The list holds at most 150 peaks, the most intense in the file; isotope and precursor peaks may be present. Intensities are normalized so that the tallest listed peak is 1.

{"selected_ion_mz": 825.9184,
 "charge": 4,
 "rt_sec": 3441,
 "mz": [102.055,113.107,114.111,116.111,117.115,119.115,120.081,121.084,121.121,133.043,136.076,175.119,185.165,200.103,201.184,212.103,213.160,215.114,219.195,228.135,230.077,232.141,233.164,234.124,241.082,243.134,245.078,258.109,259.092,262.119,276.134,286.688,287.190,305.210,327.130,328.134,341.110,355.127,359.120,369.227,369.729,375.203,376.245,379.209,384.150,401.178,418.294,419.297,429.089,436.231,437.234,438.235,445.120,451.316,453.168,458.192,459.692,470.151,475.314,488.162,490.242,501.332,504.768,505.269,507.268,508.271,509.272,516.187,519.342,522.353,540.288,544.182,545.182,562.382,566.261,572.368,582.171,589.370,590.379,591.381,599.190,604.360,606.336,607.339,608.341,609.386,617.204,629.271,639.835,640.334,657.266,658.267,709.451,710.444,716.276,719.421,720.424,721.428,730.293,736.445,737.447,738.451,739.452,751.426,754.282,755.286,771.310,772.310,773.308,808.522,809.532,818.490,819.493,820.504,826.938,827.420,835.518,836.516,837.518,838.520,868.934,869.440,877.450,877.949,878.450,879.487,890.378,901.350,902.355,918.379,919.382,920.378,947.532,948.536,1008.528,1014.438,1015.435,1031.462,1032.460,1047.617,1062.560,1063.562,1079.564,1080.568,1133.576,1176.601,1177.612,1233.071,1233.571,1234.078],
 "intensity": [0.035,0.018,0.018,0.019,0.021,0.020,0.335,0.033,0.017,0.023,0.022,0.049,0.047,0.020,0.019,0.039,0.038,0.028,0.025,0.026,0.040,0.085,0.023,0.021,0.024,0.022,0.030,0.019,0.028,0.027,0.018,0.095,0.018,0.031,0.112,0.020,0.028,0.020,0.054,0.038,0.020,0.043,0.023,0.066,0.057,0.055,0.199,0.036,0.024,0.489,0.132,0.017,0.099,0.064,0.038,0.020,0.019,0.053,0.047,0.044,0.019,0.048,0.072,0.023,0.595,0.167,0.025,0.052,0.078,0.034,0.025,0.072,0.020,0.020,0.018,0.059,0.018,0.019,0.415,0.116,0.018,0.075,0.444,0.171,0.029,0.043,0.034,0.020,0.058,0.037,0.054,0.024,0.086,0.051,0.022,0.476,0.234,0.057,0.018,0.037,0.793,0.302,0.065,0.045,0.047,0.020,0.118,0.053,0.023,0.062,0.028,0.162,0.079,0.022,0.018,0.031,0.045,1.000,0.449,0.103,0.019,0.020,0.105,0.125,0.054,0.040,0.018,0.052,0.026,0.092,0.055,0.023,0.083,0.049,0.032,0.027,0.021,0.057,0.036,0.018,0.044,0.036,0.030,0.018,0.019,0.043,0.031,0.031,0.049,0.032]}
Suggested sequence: [+304.2054]-ITAFVPNDGC[+57.0215]LNFIEENDEVLVAGFGR
Confidence: 0.99
Next best: none
Modified residues: an iTRAQ 8-plex tag on the N-terminus and carbamidomethylation on C10; Elemental formula: C140[13C]7H226N37[15N]O46S; Calculated monoisotopic mass: 3299.6439 Da; Share of listed intensity explained: 75%; Backbone bonds with an ion: 17 of 26; Measured neutral mass: 3299.644 Da; Order not fixed by the main ion series: P6-N7, D8-E16
Ions assigned: E immonium = 102.055, tag reporter = 113.107, tag reporter = 114.111, tag reporter = 116.111, tag reporter = 117.115, tag reporter = 119.115, tag reporter = 121.121, C(cam) immonium = 133.043, y1 = 175.119, int VL-CO = 185.165, int PN = 212.103, int VL = 213.160, y2-NH3 = 215.114, int LN = 228.135, int ND = 230.077, y2 = 232.141, int NF-CO = 234.124, int EE-H2O = 241.082, int IE = 243.134, int DE = 245.078, int EE = 259.092, int NF = 262.119, int AGF = 276.134, tag ion = 305.210, int PND = 327.130, int PND 13C = 328.134, int END-H2O = 341.110, int END = 359.120, int LNF = 375.203, y3 = 379.209, int PNDG = 384.150, b1 = 418.294, b1 13C = 419.297, y4 = 436.231, y4 13C = 437.234, y4 13C2 = 438.235, int NDEV = 458.192, int EEND = 488.162, y5-NH3 = 490.242, b2-H2O = 501.332, y5 = 507.268, y5 13C = 508.271, y5 13C2 = 509.272, b2 = 519.342, int PNDGC[+57.0215] = 544.182, int PNDGC[+57.0215] 13C = 545.182, a3 = 562.382, b3-H2O = 572.368, b3 = 590.379, b3 13C = 591.381, y6 = 606.336, y6 13C = 607.339, y6 13C2 = 608.341, int PNDGC[+57.0215]L = 657.266, int PNDGC[+57.0215]L 13C = 658.267, a4 = 709.451, a4 13C = 710.444, y7 = 719.421, y7 13C = 720.424, y7 13C2 = 721.428, b4 = 737.447, b4 13C = 738.451, b4 13C2 = 739.452, a5 = 808.522, a5 13C = 809.532, y8 = 818.490, y8 13C = 819.493, y8 13C2 = 820.504, b5 = 836.516, b5 13C = 837.518, b5 13C2 = 838.520, y9 = 947.532, y9 13C = 948.536, b7 = 1047.617, y10 = 1062.560, y10 13C = 1063.562, y11 = 1176.601, y11 13C = 1177.612, y22^2 = 1233.071, y22^2 13C = 1233.571, y22^2 13C2 = 1234.078

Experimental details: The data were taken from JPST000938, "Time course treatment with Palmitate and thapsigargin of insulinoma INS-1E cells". The sample was taken from Rattus rattus. The sample: material: INS-1E insulinoma cells; strain: INS-1E. Proteins were digested with trypsin. Note that the data were acquired on LTQ Orbitrap Velos with HCD fragmentation.